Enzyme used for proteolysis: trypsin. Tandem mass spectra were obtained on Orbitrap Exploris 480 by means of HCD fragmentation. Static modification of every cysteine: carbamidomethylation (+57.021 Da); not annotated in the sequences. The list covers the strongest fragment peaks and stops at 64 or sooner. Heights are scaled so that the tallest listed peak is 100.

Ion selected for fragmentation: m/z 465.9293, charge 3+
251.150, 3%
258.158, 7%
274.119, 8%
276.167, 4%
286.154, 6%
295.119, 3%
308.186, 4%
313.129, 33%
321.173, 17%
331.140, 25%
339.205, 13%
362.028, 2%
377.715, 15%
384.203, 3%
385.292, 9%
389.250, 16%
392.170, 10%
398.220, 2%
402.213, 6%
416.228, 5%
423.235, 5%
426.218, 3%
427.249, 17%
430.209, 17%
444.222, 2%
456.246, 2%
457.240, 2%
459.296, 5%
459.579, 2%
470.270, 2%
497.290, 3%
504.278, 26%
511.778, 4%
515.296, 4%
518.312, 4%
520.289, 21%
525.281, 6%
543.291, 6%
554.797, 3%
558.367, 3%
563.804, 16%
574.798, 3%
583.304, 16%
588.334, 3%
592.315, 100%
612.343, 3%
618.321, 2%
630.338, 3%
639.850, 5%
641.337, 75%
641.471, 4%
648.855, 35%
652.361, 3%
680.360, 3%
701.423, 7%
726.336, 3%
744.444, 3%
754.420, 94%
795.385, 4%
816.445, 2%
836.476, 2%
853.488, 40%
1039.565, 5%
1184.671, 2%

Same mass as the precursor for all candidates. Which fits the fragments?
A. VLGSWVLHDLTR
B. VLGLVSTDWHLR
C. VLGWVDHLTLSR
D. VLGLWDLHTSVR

A (VLGSWVLHDLTR).

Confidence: very high
Annotated peaks: y(2) 276.167; y(3) 389.250; y(4) 504.278; y(5) 641.337; y(5)++ 321.173; y(6) 754.420; y(6)++ 377.715; y(7) 853.488; y(7)++ 427.249; y(8) 1039.565; y(8)++ 520.289; y(9)++ 563.804; y(10)++ 592.315; y(11)++ 648.855; b(5) 543.291; y(2)-H2O 258.158; y(8)-NH3++ 511.778; y(9)-H2O++ 554.797; y(10)-H2O++ 583.304; y(11)-H2O++ 639.850; b(4)-H2O 339.205; b(5)-H2O 525.281; a(5) 515.296; internal LH 251.150; internal SW 274.119; internal WV 286.154; internal GSW-H2O 313.129; internal GSW 331.140; internal GSWV 430.209; internal LGSW 444.222